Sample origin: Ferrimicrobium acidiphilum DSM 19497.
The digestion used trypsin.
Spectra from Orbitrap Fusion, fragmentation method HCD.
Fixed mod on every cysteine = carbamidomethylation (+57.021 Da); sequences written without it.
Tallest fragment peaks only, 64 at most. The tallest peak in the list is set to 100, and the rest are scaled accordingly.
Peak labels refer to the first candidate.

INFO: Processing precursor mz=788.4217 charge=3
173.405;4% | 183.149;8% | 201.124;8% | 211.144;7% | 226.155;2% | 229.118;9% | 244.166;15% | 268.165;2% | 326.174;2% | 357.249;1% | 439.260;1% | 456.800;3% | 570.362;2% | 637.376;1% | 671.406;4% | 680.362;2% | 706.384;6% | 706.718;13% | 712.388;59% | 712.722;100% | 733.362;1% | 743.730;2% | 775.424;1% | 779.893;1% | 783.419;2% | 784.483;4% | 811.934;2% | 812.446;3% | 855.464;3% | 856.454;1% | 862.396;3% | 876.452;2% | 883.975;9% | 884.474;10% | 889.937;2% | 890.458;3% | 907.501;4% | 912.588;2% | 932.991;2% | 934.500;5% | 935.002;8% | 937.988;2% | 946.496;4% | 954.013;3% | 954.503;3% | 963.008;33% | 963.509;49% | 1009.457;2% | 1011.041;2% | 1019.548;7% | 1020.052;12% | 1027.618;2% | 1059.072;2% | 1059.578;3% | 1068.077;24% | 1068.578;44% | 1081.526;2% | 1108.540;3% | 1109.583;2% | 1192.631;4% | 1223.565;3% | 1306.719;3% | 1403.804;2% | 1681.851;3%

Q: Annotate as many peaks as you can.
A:
244.166,y2
357.249,y3
570.362,y6
671.406,y7
784.483,y8
912.588,y9
456.800,y9(2+)
1027.618,y10
637.376,y12(2+)
783.419,y14(2+)
811.934,y15(2+)
855.464,y16(2+)
883.975,y17(2+)
934.500,y18(2+)
963.008,y19(2+)
1019.548,y20(2+)
1068.077,y21(2+)
712.388,y21(3+)
229.118,b2
326.174,b3
439.260,b4
226.155,y2-H2O
954.013,y19-H2O(2+)
954.503,y19-NH3(2+)
1011.041,y20-NH3(2+)
1059.072,y21-H2O(2+)
1059.578,y21-NH3(2+)
201.124,a2
268.165,PLG internal
712.722,y21(3+) isotope
884.474,y17(2+) isotope
935.002,y18(2+) isotope
963.509,y19(2+) isotope
1020.052,y20(2+) isotope
1068.578,y21(2+) isotope

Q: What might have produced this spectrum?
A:
1. VEPLGTGSGYEFVDKITGGVIPK [99%]